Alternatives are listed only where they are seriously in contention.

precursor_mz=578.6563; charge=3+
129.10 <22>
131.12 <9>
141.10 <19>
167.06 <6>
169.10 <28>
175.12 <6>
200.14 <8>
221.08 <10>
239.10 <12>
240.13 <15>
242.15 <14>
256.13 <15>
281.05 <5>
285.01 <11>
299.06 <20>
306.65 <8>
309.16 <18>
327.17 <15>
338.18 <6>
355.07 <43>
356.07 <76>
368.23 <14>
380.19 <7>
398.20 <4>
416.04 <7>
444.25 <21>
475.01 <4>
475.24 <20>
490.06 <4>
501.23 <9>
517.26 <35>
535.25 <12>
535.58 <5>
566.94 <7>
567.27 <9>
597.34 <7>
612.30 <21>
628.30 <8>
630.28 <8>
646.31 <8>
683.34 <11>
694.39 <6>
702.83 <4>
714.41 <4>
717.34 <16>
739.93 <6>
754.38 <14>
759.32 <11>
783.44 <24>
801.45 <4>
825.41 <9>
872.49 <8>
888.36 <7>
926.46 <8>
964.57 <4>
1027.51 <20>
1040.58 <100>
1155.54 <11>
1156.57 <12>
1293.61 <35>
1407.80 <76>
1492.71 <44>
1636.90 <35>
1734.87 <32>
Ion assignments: y1-H2O = 129.10, a2 = 141.10, b2 = 169.10, internal-APA = 240.13, b3 = 256.13, b4-H2O = 309.16, b4 = 327.17, internal-PAAK = 368.23, internal-PAASA = 398.20, y4 = 444.25, b8 = 694.39, y7 = 714.41, y16(2+) = 739.93, y17(2+) = 783.44, y8 = 801.45, y9 = 872.49, y11 = 1040.58, y15 = 1407.80, y18 = 1636.90
Proposed peptides:
1. PASAPAAKPAASAAKPAEK (prob. 0.98)
Modifications: none | Precursor error: -0.1 ppm | Explained intensity: 40% | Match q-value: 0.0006 | Source protein: 60S ribosomal protein L23a (LOC113507000, A0A7E5WZK0) | Residues: 73-91 | Measured neutral mass: 1732.947 Da

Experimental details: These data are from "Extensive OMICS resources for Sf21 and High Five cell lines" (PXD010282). The study covers Spodoptera frugiperda and Trichoplusia ni. Conditions of this sample: strain: High Five; material: cells; extract: tryptic peptides, high pH reversed-phase prefractionated; method: MaxQuant Andromeda peak list, HCD FTMS. The sample was digested using trypsin. Fragments with a clear isotope pattern were recalculated as singly charged ions.